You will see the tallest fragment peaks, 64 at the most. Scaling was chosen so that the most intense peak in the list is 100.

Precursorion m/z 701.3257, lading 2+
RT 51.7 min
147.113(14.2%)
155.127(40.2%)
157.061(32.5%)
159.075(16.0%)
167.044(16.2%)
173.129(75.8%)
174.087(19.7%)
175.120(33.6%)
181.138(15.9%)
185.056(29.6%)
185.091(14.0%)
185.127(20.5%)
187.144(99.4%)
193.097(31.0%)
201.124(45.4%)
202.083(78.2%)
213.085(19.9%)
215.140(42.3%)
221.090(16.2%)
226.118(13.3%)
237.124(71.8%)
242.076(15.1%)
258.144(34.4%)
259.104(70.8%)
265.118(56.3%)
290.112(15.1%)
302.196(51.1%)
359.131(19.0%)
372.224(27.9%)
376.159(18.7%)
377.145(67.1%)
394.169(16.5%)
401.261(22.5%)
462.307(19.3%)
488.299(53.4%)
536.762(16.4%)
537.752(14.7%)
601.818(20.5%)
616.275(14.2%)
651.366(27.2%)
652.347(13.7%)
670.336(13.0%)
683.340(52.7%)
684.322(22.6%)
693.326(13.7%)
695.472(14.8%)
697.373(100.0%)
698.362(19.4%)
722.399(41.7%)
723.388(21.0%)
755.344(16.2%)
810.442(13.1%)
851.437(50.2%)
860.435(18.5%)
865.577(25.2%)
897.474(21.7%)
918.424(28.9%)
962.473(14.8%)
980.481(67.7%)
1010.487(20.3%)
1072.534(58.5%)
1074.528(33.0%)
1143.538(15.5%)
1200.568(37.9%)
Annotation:
mz,ion
155.13,y1 +K[Label:13C(6)15N(2)]
302.20,y2 +F
401.26,y3 +V
488.30,y4 +S
651.37,y5 +Y
722.40,y6 +A
851.44,y7 +E
980.48,y8 +E
1143.54,y9 +Y
1200.57,y10 +G
202.08,b2 +SN
259.10,b3 +G
962.47,y8-H2O
185.06,b2-NH3
242.08,b3-NH3
174.09,a2
Top hit: SNGYEEAYSVFK[Label:13C(6)15N(2)]
Reliability: high, 99%
Mods: a heavy SILAC label on K12 | Mass error: +2.1 ppm | Matched intensity: 31% | Source protein: Platelet-activating factor acetylhydrolase IB subunit beta (PAFAH1B1, P43034) | Taxon: Homo sapiens | Order taken from the database: S1-N2

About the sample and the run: Species sampled: Homo sapiens. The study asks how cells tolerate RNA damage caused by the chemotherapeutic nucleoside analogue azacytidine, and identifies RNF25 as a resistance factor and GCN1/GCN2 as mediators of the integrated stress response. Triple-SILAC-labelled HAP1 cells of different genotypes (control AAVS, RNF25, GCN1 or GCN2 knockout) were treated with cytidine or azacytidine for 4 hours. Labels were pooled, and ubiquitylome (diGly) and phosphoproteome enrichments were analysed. Recorded for this sample: strain: HAP1; material: cells; dose: 5 µM; time: 4 hours; extract: diGly (ubiquitin remnant) peptide enrichment. Proteins were proteolysed with trypsin. Fragmentation by HCD; spectra measured on Q Exactive Plus.